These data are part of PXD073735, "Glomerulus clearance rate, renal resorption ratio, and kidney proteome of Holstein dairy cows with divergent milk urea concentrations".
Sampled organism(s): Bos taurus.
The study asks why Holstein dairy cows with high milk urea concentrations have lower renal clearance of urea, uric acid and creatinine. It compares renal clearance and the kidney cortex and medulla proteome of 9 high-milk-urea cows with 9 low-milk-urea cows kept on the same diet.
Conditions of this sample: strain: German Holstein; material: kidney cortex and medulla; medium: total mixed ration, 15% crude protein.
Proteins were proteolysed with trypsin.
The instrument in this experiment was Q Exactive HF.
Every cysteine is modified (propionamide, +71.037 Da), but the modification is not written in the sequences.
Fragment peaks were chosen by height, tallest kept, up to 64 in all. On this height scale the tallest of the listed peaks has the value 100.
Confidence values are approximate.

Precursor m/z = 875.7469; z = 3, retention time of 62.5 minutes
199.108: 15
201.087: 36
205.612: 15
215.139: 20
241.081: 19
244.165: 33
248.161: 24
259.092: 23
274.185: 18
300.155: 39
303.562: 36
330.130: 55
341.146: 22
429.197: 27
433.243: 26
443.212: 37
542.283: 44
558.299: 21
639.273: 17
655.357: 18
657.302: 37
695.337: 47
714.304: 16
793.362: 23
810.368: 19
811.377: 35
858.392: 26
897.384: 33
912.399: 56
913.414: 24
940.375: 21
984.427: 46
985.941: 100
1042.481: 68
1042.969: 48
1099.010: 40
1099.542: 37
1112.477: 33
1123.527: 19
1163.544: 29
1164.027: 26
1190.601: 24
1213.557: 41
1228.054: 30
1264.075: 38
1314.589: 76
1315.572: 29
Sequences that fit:
  VAEELIFGSDHITTGASSDFDNATK (confidence 0.99)
Modifications: none | Monoisotopic mass: 2624.2242 Da | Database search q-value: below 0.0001
Peak identities:
- AE internal, 201.087
- IT internal, 215.139
- EE-18 internal, 241.081
- y2, 248.161
- EE internal, 259.092
- b3, 300.155
- AEE internal, 330.130
- b4, 429.197
- y4, 433.243
- AEEL internal, 443.212
- b5, 542.283
- b6, 655.357
- y6, 695.337
- y7, 810.368
- y8, 897.384
- y18^2, 912.399
- y9, 984.427
- y19^2, 985.941
- y20^2, 1042.481
- y21^2, 1099.010
- y11, 1112.477
- y22^2, 1163.544
- y12, 1213.557
- y23^2, 1228.054
- y13, 1314.589